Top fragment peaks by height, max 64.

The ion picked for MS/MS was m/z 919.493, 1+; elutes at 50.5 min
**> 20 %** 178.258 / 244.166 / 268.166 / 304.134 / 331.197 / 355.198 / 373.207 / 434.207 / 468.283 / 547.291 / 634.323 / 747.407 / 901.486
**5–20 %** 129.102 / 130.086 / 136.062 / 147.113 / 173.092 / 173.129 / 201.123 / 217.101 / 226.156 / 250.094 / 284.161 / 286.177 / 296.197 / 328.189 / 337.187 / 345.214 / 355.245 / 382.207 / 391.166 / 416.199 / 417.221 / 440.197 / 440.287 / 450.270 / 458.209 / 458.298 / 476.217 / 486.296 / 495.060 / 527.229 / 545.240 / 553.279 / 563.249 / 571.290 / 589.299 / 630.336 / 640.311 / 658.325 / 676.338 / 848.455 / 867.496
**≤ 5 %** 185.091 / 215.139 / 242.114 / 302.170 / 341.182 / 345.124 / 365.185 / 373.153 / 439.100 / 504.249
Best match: ATLSICSPK
P(correct): 99%
Mods: none; Matched intensity: 73%; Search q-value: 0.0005; Protein: E3 ubiquitin/ISG15 ligase TRIM25 (TRIM25, Q14258); Residues: 622-630; Taxon: Homo sapiens; Order taken from the database: none
Assigned peaks: y2+ at 244.166; b4-H2O+ at 355.198; y3+ at 331.197; y4+ at 434.207; y6+ at 634.323; b4+ at 373.207; p-H2O+ at 901.486; y5+ at 547.291; b5-H2O+ at 468.283; internal SIC at 304.134; y7+ at 747.407; y2-H2O+ at 226.156; internal LS at 201.123; b2+ at 173.092; b6-H2O+ at 571.290; y1+ at 147.113; b6+ at 589.299; b7-H2O+ at 658.325; internal SICS at 391.166; b7+ at 676.338; y1-H2O+ at 129.102; y4-H2O+ at 416.199; y8+ at 848.455; internal TLS-H2O at 284.161; a5+ at 458.298; b3+ at 286.177; a4+ at 345.214; internal LS-CO at 173.129; internal IC at 217.101; b5+ at 486.296; internal TL at 215.139; internal TLS at 302.170; internal SP at 185.091

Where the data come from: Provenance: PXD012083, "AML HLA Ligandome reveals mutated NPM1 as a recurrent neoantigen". Sample from Homo sapiens. The sample: clinical group: acute myeloid leukemia; extract: HLA-bound peptides (immunoprecipitation). These are peptides measured without any protease digest. The data were collected using HCD fragmentation.